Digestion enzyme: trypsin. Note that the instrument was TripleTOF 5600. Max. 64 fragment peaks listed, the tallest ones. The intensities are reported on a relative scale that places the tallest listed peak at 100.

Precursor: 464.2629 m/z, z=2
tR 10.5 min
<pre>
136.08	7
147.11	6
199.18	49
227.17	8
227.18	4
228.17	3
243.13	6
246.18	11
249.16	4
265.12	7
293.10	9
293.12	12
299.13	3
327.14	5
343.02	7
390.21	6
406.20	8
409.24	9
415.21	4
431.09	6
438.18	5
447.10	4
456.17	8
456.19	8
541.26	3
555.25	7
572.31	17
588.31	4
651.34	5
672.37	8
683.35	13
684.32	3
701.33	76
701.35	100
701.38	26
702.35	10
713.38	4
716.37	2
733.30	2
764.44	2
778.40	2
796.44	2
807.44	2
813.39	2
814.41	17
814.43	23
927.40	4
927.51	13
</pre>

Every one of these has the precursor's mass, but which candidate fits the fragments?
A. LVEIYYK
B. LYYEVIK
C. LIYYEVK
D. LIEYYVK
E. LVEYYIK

Answer: D
Ion types: b and y; matched: 2 for A, 2 for B, 5 for C, 7 for D and 2 for E.

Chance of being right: 99%
Ion assignments: 136.08 -> Y immonium | 147.11 -> y1 | 199.18 -> a2 | 227.17 -> b2 | 228.17 -> y2-H2O | 243.13 -> internal IE | 246.18 -> y2 | 409.24 -> y3 | 555.25 -> internal EYYV | 572.31 -> y4 | 684.32 -> y5-NH3 | 701.35 -> y5 | 814.43 -> y6